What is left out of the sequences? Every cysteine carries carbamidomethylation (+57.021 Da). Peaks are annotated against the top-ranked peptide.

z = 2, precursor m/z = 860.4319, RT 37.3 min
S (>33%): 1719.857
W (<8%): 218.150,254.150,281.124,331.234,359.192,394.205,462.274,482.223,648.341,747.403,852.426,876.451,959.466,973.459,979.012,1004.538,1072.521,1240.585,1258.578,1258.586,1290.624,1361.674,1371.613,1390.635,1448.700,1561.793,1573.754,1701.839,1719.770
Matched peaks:
mz,ion
218.150,y2 +AK
331.234,y3 +I
462.274,y4 +M
648.341,y6 +GE
747.403,y7 +V
876.451,y8 +E
1004.538,y9 +K
1290.624,y12 +NGD
1361.674,y13 +A
1448.700,y14 +S
1561.793,y15 +I
359.192,b4
973.459,b10
1072.521,b11 +V
1258.586,b13 +GE
1573.754,b16 +MIA
254.150,b3-H2O
1240.585,b13-H2O
1371.613,b14-H2O
1719.857,precursor
Proposed peptides:
* GTISANGDKEVGEMIAK, very high, 99%
Molecular formula: C71H122N20O27S
Calculated monoisotopic mass: 1718.8509 Da
Explained intensity: 86%
Backbone bonds with an ion: 12 of 16
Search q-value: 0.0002
Organism: Caulobacter vibrioides
Specificity: one end was not made by the enzyme
Residues whose order the peaks leave open: G1-T2, N6-D8, G12-E13

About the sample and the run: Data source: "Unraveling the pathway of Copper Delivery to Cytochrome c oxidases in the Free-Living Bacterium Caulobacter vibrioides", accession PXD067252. The sample material stems from Caulobacter vibrioides NA1000. Proteins were proteolysed with trypsin. Instrument for these spectra: timsTOF Pro.